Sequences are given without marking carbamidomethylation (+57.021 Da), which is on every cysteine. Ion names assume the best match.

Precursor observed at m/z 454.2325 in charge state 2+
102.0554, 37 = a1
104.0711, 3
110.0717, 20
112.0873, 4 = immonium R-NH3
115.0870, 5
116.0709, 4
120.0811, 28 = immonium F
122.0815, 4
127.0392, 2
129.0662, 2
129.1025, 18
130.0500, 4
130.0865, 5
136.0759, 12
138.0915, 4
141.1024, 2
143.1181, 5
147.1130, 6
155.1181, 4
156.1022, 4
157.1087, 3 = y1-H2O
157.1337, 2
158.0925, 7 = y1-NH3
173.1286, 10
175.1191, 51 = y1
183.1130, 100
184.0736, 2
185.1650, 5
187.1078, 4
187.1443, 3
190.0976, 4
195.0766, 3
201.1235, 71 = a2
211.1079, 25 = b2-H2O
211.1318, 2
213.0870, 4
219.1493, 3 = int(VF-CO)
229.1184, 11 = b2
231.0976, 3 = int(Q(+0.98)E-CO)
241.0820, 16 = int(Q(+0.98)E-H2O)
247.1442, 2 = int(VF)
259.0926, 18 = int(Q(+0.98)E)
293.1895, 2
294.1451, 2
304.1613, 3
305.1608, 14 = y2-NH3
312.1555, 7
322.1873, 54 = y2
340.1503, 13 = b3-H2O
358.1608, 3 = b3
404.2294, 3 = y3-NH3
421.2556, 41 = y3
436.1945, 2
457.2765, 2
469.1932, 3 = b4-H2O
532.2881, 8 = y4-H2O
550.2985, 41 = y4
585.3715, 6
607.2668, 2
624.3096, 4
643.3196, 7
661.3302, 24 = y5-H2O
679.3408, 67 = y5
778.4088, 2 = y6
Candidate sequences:
1) EVQ(+0.98)EVFR - almost certain
Modifications: deamidation on Q3; Monoisotopic mass: 906.4447 Da; Intensity explained: 66%; Neutral mass: 906.450 Da; Order not shown by the fragments: none

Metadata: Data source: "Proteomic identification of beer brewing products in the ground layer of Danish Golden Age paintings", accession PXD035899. Protein cleavage by trypsin. Precursors were fragmented using HCD; instrument: Q Exactive HF.